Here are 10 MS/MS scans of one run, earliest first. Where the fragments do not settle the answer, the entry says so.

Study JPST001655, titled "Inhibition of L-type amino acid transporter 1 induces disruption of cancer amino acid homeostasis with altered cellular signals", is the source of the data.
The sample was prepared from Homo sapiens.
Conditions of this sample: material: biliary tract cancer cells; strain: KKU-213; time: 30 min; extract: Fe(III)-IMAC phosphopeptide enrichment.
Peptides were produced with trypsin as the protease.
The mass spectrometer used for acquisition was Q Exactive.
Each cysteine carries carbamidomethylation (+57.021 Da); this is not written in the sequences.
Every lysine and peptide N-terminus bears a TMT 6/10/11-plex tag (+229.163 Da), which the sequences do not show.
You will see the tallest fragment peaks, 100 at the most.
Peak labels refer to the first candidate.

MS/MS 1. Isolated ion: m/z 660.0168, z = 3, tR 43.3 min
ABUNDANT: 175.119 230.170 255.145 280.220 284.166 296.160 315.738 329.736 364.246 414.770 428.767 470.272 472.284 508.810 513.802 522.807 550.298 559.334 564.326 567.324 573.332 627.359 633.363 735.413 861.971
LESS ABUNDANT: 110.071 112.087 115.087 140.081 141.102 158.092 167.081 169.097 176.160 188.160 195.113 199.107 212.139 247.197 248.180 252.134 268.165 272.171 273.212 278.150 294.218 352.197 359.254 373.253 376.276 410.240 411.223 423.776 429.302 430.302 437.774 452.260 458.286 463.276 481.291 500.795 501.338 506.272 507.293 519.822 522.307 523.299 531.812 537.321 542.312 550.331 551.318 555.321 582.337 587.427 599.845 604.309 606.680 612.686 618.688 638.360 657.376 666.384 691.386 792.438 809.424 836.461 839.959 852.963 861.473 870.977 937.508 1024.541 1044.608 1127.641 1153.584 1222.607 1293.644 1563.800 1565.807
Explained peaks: 175.12 (y1 +R), 272.17 (y2 +P), 470.27 (y4 +PT), 567.32 (y5 +P), 284.17 (y5^2+), 638.36 (y6 +A), 735.41 (y7 +P), 836.46 (y8 +T), 937.51 (y9 +T), 1024.54 (y10 +S), 1153.58 (y11 +E), 587.43 (b1 +K), 294.22 (b1^2+), 329.74 (b2^2+ +A), 158.09 (y1-NH3), 255.15 (y2-NH3), 452.26 (y4-H2O), 550.30 (y5-NH3), 1222.61 (y12-H3PO4), 1293.64 (y13-H3PO4), 364.25 (b3-H3PO4^2+), 428.77 (b4-H3PO4^2+), 472.28 (b5-H3PO4^2+), 1044.61 (b6-H3PO4), 522.81 (b6-H3PO4^2+), 573.33 (b7-H3PO4^2+), 657.38 (b9-H3PO4^2+), 627.36 (precursor-H3PO4^3+), 141.10 (internal PA-CO), 169.10 (internal PA), 195.11 (internal PP), 199.11 (internal TP), 278.15 (internal PPT-H2O), 296.16 (internal PPT), 112.09 (imm(R-NH3)), 230.17 (intact tag)
Best candidate: KAS[+79.9663]ESTTPAPPTPR (probable)
Share of listed intensity explained: 54%

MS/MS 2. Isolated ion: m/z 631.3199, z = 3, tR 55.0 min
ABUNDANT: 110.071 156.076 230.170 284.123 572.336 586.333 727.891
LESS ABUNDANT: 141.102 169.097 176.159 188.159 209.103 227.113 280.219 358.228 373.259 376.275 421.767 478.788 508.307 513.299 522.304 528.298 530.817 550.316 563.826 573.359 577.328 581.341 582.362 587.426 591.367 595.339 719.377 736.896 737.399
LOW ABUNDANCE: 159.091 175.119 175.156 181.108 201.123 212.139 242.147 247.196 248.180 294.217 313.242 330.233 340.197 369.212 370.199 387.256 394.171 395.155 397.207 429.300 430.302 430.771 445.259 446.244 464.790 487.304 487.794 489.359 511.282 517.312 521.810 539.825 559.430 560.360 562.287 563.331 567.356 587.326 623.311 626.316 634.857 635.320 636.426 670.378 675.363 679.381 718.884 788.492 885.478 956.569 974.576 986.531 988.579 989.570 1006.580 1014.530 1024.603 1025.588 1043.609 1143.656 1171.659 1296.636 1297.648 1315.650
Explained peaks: 156.08 (y1 +H), 227.11 (y2 +A), 340.20 (y3 +L), 623.31 (y6 +PAD), 587.43 (b1 +K), 294.22 (b1^2+), 387.26 (b2^2+ +W), 430.77 (b3^2+ +S), 974.58 (b4 +N), 487.79 (b4^2+), 635.32 (b6^2+ +S[+79.9663]Q), 209.10 (y2-H2O), 421.77 (b3-H2O^2+), 956.57 (b4-H2O), 478.79 (b4-H2O^2+), 1043.61 (b5-H3PO4), 522.30 (b5-H3PO4^2+), 562.29 (b5-H2O^2+), 1171.66 (b6-H3PO4), 586.33 (b6-H3PO4^2+), 626.32 (b6-H2O^2+), 634.86 (b7-H3PO4^2+), 670.38 (b8-H3PO4^2+), 727.89 (b9-H3PO4^2+), 559.43 (a1), 141.10 (internal PA-CO), 169.10 (internal PA), 284.12 (internal PAD), 397.21 (internal PADL), 110.07 (imm(H)), 159.09 (imm(W)), 230.17 (intact tag)
Best candidate: KWSNS[+79.9663]QPADLAH (favoured) / KWS[+79.9663]NSQPADLAH (outside chance)
The site of the modification is ambiguous.

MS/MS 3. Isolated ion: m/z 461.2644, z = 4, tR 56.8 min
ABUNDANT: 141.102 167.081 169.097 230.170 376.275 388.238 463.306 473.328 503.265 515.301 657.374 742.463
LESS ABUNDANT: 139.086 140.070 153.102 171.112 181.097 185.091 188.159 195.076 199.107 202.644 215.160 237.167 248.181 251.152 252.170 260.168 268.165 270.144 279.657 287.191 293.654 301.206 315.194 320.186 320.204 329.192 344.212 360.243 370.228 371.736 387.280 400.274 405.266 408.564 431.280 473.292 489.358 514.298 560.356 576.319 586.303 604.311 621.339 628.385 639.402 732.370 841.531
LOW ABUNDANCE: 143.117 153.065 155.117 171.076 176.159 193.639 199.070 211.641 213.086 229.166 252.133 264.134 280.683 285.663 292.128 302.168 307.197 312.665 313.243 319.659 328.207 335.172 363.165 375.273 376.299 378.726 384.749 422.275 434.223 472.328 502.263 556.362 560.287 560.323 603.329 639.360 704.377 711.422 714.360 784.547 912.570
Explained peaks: 376.28 (y1 +K), 463.31 (y2 +S), 560.36 (y3 +P), 280.68 (y3^2+), 315.19 (y4^2+ +S[-18.0106]), 742.46 (y5 +L), 371.74 (y5^2+), 841.53 (y6 +V), 912.57 (y7 +A), 287.19 (b1 +G), 388.24 (b2 +T), 503.27 (b3 +D), 604.31 (b4 +T), 732.37 (b5 +Q), 370.23 (b2-H2O), 586.30 (b4-H2O), 714.36 (b5-H2O), 360.24 (a2), 576.32 (a4), 704.38 (a5), 252.13 (internal TPA-H2O), 268.17 (internal PAV), 270.14 (internal TPA), 230.17 (intact tag)
Best candidate: GTDTQTPAVLS[-18.0106]PSK (probable)
Share of listed intensity explained: 44%

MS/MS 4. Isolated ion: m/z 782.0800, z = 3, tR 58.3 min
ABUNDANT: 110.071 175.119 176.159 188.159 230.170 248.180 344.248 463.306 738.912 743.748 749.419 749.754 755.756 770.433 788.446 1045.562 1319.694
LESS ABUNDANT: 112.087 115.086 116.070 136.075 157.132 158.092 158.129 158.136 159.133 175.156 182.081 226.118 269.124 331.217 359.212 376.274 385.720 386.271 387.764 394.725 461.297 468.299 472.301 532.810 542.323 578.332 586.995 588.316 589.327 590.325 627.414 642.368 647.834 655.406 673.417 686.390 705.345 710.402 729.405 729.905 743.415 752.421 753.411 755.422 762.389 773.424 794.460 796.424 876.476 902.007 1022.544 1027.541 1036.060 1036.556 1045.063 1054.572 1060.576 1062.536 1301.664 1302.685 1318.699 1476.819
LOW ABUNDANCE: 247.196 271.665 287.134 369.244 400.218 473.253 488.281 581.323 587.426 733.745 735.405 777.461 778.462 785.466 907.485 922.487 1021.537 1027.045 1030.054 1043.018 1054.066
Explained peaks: 175.12 (y1 +R), 488.28 (y4 +ALE), 589.33 (y5 +T), 876.48 (y8 +SSL), 1062.54 (y10 +GE), 710.40 (y11^2+ +K), 1476.82 (y12 +G), 738.91 (y12^2+), 796.42 (y13^2+ +N[+0.9840]), 386.27 (b1 +R), 158.09 (y1-NH3), 287.13 (y2-NH3), 400.22 (y3-NH3), 729.91 (y12-H2O^2+), 542.32 (b3-H3PO4), 271.67 (b3-H3PO4^2+), 655.41 (b4-H3PO4), 770.43 (b5-H3PO4), 385.72 (b5-H3PO4^2+), 729.41 (b10-H3PO4^2+), 749.42 (precursor-H3PO4^3+), 112.09 (imm(R-NH3)), 230.17 (intact tag), 749.75 (precursor-H3PO4^3+ isotope)
Best candidate: RSS[+79.9663]LN[+0.9840]GKGESSLTALER (probable)
Share of listed intensity explained: 39%

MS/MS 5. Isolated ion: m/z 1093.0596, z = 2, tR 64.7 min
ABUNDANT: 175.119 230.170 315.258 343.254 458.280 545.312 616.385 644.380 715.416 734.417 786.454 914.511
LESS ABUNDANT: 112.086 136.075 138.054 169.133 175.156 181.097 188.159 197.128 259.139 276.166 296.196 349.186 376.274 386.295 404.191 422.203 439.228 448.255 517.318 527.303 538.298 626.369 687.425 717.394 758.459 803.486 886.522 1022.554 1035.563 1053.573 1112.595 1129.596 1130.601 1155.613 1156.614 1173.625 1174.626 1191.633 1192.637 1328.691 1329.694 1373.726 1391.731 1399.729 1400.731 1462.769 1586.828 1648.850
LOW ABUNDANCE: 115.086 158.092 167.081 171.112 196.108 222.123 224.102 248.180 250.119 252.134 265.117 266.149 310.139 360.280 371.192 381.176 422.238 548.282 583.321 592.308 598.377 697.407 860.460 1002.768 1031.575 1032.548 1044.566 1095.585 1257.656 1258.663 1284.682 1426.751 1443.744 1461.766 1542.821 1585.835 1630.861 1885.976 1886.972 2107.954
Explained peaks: 175.12 (y1 +R), 276.17 (y2 +T), 439.23 (y3 +Y), 538.30 (y4 +V), 734.42 (y6 +PV), 343.25 (b1 +I), 458.28 (b2 +D), 545.31 (b3 +S), 644.38 (b4 +V), 715.42 (b5 +A), 786.45 (b6 +A), 914.51 (b7 +Q), 158.09 (y1-NH3), 259.14 (y2-NH3), 422.20 (y3-NH3), 717.39 (y6-NH3), 1173.63 (y11-H3PO4), 1443.74 (y14-H3PO4), 1542.82 (y15-H3PO4), 527.30 (b3-H2O), 626.37 (b4-H2O), 697.41 (b5-H2O), 1095.59 (b9-NH3), 315.26 (a1), 517.32 (a3), 616.39 (a4), 687.43 (a5), 758.46 (a6), 886.52 (a7), 169.13 (internal PV-CO), 171.11 (internal VA), 197.13 (internal PV), 265.12 (internal YT), 296.20 (internal PVV), 371.19 (internal PTAT), 112.09 (imm(R-NH3)), 136.08 (imm(Y)), 230.17 (intact tag), 1174.63 (y11-H3PO4 isotope)
Best candidate: IDSVAAQPTATS[+79.9663]PVVYTR (probable) / IDSVAAQPTAT[+79.9663]SPVVYTR (outside chance)
The site of the modification is ambiguous.
Share of listed intensity explained: 70%

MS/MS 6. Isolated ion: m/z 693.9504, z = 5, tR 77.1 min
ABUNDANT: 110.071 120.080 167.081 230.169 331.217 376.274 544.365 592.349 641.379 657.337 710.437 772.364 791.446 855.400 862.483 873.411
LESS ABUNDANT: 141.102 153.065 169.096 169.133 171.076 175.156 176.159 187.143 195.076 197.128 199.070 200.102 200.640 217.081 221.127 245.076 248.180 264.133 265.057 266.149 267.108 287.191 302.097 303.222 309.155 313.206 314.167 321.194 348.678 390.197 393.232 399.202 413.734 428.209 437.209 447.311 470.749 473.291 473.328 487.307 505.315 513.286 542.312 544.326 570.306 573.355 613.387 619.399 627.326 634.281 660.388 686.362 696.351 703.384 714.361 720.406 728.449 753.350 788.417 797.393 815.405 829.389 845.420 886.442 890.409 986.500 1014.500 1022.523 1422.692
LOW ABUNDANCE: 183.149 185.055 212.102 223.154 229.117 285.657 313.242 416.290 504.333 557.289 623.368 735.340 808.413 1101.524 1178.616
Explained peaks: 376.27 (y1 +K), 447.31 (y2 +A), 544.37 (y3 +P), 808.41 (y5 +PS[+79.9663]), 331.22 (b1 +T), 542.31 (b3 +PN), 657.34 (b4 +D), 772.36 (b5 +D), 873.41 (b6 +T), 986.50 (b7 +L), 1101.52 (b8 +D), 613.39 (y4-H3PO4), 710.44 (y5-H3PO4), 855.40 (b6-H2O), 303.22 (a1), 845.42 (a6), 302.10 (internal DEG), 110.07 (imm(H)), 230.17 (intact tag)
Best candidate: TPNDDTLDEGVGLVHSNIATEHIPS[+79.9663]PAK (favoured)

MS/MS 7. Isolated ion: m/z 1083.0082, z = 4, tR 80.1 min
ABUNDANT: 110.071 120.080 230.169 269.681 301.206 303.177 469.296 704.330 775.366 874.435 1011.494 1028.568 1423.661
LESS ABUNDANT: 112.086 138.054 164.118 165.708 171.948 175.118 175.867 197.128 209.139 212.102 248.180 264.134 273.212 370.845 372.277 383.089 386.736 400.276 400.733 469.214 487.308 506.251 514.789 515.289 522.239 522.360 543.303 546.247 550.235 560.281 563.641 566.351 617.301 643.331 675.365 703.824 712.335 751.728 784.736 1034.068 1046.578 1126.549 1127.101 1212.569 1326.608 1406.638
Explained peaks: 175.12 (y1 +R), 303.18 (y3 +AG), 560.28 (y6 +AGE), 617.30 (y7 +G), 704.33 (y8 +S), 775.37 (y9 +A), 874.44 (y10 +V), 1011.49 (y11 +H), 506.25 (y11^2+), 1212.57 (y13 +SN), 1326.61 (y14 +N), 1423.66 (y15 +P), 712.34 (y15^2+), 301.21 (b1 +A), 400.28 (b2 +V), 1126.55 (b8), 1406.64 (y15-NH3), 703.82 (y15-NH3^2+), 469.30 (b3-H3PO4), 566.35 (b4-H3PO4), 400.73 (b6-H3PO4^2+), 1028.57 (b8-H3PO4), 514.79 (b8-H3PO4^2+), 543.30 (b9-H3PO4^2+), 273.21 (a1), 372.28 (a2), 197.13 (internal PV), 212.10 (internal PN), 550.24 (internal PNSNH), 110.07 (imm(H)), 112.09 (imm(R-NH3)), 120.08 (imm(F)), 230.17 (intact tag), 515.29 (b8-H3PO4^2+ isotope)
Best candidate: AVS[+79.9663]PPHLDGPPS[+79.9663]PRS[+79.9663]PVIGSEVFLPNSNHVASGAGEAGR (uncertain) / AVS[+79.9663]PPHLDGPPSPRS[+79.9663]PVIGS[+79.9663]EVFLPNSNHVASGAGEAGR (outside chance) / AVS[+79.9663]PPHLDGPPS[+79.9663]PRSPVIGS[+79.9663]EVFLPNSNHVASGAGEAGR (outside chance)
The site of the modification is ambiguous.

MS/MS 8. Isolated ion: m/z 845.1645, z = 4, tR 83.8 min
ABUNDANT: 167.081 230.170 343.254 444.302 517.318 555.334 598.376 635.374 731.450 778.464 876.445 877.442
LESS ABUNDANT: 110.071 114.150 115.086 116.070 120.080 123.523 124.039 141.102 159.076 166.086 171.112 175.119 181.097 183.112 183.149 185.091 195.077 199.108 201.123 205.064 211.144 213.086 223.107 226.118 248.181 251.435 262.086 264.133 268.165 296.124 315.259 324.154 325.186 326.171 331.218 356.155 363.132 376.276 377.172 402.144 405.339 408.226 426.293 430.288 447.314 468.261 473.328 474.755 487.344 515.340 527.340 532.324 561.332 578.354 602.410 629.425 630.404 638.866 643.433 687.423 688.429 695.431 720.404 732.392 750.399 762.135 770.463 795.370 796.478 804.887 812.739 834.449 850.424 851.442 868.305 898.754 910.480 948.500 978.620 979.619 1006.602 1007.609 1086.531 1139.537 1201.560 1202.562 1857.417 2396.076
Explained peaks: 175.12 (y1 +R), 532.32 (y4 +PLF), 720.40 (y6 +TS), 834.45 (y7 +N), 1086.53 (y9 +HD), 1201.56 (y10 +D), 331.22 (b1 +T), 430.29 (b2 +V), 517.32 (b3 +S), 630.40 (b4 +L), 731.45 (b5 +T), 804.89 (y14-NH3^2+), 602.41 (a4), 110.07 (imm(H)), 120.08 (imm(F)), 230.17 (intact tag), 1202.56 (y10 isotope)
Best candidate: TVSLTPS[+79.9663]PTTQVETPDLVDHDNTSPLFR as its M+1 isotope (uncertain) / TVSLTPSPTTQVET[+79.9663]PDLVDHDNTSPLFR as its M+1 isotope (outside chance) / TVSLTPS[+79.9663]PTTQ[+0.9840]VETPDLVDHDNTSPLFR (outside chance) / TVSLTPSPTT[+79.9663]QVETPDLVDHDNTSPLFR as its M+1 isotope (outside chance)

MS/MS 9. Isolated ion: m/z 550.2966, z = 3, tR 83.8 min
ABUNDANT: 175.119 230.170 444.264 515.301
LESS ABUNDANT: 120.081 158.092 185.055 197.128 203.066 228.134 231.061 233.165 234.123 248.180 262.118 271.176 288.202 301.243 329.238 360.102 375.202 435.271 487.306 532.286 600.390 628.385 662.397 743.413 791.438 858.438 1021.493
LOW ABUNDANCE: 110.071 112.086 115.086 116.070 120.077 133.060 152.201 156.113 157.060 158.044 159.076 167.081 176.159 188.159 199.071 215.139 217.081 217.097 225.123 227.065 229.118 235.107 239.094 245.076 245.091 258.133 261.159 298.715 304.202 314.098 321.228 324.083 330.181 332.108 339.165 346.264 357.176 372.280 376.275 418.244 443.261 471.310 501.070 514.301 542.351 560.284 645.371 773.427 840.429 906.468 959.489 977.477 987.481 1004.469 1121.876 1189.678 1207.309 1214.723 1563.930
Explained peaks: 175.12 (y1 +R), 288.20 (y2 +L), 435.27 (y3 +F), 662.40 (y5 +IN), 791.44 (y6 +E), 906.47 (y7 +D), 1021.49 (y8 +N[+0.9840]), 329.24 (b1 +V), 444.26 (b2 +D), 515.30 (b3 +A), 628.39 (b4 +L), 743.41 (b5 +N[+0.9840]), 858.44 (b6 +D), 987.48 (b7 +E), 158.09 (y1-NH3), 271.18 (y2-NH3), 418.24 (y3-NH3), 532.29 (y4-NH3), 645.37 (y5-NH3), 773.43 (y6-H2O), 1004.47 (y8-NH3), 840.43 (b6-H2O), 301.24 (a1), 487.31 (a3), 600.39 (a4), 959.49 (a7), 203.07 (internal N[+0.9840]D-CO), 217.08 (internal DE-CO), 227.07 (internal DE-H2O), 228.13 (internal IN), 229.12 (internal LN[+0.9840]), 231.06 (internal N[+0.9840]D), 233.17 (internal FL-CO), 234.12 (internal NF-CO), 245.08 (internal DE), 261.16 (internal FL), 262.12 (internal NF), 339.17 (internal EIN-H2O), 357.18 (internal EIN), 360.10 (internal N[+0.9840]DE), 375.20 (internal INF), 112.09 (imm(R-NH3)), 120.08 (imm(F)), 230.17 (intact tag)
Best candidate: VDALN[+0.9840]DEINFLR (secure)
Share of listed intensity explained: 83%

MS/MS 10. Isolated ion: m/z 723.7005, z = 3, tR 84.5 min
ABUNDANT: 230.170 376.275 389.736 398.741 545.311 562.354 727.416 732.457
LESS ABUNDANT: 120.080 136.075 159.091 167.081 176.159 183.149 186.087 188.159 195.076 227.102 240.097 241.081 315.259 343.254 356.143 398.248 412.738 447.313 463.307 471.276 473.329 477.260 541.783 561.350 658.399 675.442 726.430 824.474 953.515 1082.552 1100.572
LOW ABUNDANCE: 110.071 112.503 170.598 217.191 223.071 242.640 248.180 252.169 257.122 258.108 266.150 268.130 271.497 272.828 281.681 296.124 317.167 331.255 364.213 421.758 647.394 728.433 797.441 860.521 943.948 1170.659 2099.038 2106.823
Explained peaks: 376.28 (y1 +K), 562.35 (y2 +W), 281.68 (y2^2+), 675.44 (y3 +L), 732.46 (y4 +G), 860.52 (y5 +Q), 343.25 (b1 +I), 727.42 (b5-H3PO4), 824.47 (b6-H3PO4), 953.52 (b7-H3PO4), 1082.55 (b8-H3PO4), 315.26 (a1), 356.14 (internal PEE), 159.09 (imm(W)), 230.17 (intact tag)
Best candidate: IS[+79.9663]N[+0.9840]LSPEEEQGLWK (favoured)